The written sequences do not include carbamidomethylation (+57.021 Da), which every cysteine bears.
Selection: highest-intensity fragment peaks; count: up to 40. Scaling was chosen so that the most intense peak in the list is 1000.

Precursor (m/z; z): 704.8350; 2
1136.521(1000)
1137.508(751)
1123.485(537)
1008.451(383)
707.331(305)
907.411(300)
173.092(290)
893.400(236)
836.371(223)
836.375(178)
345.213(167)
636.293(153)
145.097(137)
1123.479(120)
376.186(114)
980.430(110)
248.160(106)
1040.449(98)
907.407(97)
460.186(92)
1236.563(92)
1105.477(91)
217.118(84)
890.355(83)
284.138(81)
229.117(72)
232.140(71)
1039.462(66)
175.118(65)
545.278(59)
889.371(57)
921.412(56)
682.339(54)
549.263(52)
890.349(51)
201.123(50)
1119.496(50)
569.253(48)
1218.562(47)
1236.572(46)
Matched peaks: y1 (175.118), y5 (549.263), y6 (636.293), y7 (707.331), y8 (836.375), y9 (907.411), y10 (1008.451), y11 (1123.485), y12 (1236.572), b2 (173.092), y11-H2O (1105.477), y12-H2O (1218.562), a2 (145.097)
Proposed sequence: TAIDTAEASASTDR 70%; alternatively TALDTAEASASTDR 25%

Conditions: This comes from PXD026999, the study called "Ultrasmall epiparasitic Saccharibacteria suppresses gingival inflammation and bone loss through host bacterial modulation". Origin (species): Schaalia odontolytica. Conditions of this sample: material: cell wall; medium: brain heart infusion (BHI) broth; time: 24 h growth; extract: mutanolysin-released cell wall proteins. Digestion protease: trypsin. Source instrument: Orbitrap Fusion.